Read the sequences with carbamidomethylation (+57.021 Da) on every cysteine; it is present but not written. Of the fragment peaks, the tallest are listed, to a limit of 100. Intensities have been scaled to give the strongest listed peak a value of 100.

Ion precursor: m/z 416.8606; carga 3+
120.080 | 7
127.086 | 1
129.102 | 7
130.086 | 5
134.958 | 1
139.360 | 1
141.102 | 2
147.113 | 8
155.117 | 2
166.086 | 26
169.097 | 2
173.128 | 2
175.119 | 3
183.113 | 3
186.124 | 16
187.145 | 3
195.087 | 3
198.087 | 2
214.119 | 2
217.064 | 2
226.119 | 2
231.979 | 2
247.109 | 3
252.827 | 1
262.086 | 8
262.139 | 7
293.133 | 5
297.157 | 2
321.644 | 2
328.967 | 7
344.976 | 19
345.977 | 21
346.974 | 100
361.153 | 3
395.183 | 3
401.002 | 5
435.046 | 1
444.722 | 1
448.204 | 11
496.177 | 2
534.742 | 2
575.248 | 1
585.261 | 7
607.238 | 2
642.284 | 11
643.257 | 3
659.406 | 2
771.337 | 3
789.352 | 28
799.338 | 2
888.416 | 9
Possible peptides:
1. VM[Oxidation]NVFGHGEDK | 0.99
Modifications: oxidation on M2; Formula: C53H81N15O18S; Calculated mass: 1247.5605 Da; Taxon: Trichoplusia ni; Precursor neutral mass: 1247.560 Da
Fragment assignments: 147.11 [y1]; 262.14 [y2]; 448.20 [y4]; 585.26 [y5]; 293.13 [y5^2]; 642.28 [y6]; 321.64 [y6^2]; 789.35 [y7]; 395.18 [y7^2]; 888.42 [y8]; 444.72 [y8^2]; 575.25 [y10^2]; 247.11 [b2]; 361.15 [b3]; 129.10 [y1-H2O]; 130.09 [y1-NH3]; 771.34 [y7-H2O]; 183.11 [b2-CH4SO]; 297.16 [b3-CH4SO]; 120.08 [imm(F)]

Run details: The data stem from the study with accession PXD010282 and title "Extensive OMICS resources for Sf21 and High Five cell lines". The study covers Spodoptera frugiperda and Trichoplusia ni. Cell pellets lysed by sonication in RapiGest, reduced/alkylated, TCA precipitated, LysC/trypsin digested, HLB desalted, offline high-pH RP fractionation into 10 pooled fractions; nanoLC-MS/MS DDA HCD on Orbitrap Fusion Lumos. Sample details: strain: High Five; material: cells; extract: tryptic peptides, high pH reversed-phase prefractionated; method: MaxQuant Andromeda peak list, HCD FTMS. The peptides come from proteins digested with trypsin. Where isotope peaks gave a fragment's charge, it was converted to its singly charged m/z.